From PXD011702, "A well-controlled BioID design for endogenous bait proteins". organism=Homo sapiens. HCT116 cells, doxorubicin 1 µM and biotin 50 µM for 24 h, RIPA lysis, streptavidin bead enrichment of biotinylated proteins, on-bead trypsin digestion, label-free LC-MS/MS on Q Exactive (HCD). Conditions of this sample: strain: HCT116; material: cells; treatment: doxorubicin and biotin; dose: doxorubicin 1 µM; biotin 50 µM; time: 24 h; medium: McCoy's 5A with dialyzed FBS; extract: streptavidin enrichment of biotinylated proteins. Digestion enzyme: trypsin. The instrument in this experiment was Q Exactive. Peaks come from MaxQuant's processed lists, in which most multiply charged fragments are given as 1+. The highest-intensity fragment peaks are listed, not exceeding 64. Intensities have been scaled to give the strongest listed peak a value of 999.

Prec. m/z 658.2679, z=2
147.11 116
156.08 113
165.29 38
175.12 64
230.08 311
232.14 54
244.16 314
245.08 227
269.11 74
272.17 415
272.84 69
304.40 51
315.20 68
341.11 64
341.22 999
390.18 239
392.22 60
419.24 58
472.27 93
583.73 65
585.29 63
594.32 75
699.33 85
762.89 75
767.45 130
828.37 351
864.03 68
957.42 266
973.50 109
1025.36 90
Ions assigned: 147.11 = y1 +K, 244.16 = y2 +P, 341.22 = y3 +P, 585.29 = y5 +DE, 699.33 = y6 +N, 828.37 = y7 +E, 957.42 = y8 +E, 230.08 = b3 +GGD, 341.11 = b4-H2O, 245.08 = internal DE
Candidate sequences:
  GGDEEENDEPPK | 99%
Modified residues: none
Bonds covered: 8 of 11
Taxon: Homo sapiens
Neutral mass: 1314.521 Da
Order not shown by the fragments: G1-D3, D8-E9